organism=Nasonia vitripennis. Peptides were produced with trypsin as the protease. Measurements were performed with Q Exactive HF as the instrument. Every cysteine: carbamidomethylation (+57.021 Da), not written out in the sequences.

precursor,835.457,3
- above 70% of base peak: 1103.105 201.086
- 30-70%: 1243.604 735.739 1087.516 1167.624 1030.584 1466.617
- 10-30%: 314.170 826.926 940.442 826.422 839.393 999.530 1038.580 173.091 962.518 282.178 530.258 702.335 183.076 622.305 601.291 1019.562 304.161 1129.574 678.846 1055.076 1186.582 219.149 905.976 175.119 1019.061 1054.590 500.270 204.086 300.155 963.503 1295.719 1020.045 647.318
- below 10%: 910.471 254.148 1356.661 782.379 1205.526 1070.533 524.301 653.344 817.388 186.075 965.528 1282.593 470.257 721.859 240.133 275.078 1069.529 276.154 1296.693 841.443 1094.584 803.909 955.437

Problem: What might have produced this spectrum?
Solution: EAVPAILEEEKKPAPAAIIEEEK [99%]

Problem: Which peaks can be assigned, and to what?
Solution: 276.154 (y2 +EK), 647.318 (y5 +IEE), 999.530 (y9), 500.270 (y9(2+)), 1167.624 (y11 +PA), 1295.719 (y12 +K), 841.443 (y15(2+) +EEK), 905.976 (y16(2+) +E), 962.518 (y17(2+) +L), 1019.061 (y18(2+) +I), 1054.590 (y19(2+) +A), 1103.105 (y20(2+) +P), 735.739 (y20(3+)), 201.086 (b2 +EA), 300.155 (b3 +V), 1094.584 (y20-NH3(2+)), 183.076 (b2-H2O), 173.091 (a2), 240.133 (internal APA), 282.178 (internal PAI), 1019.562 (y18(2+) iso1)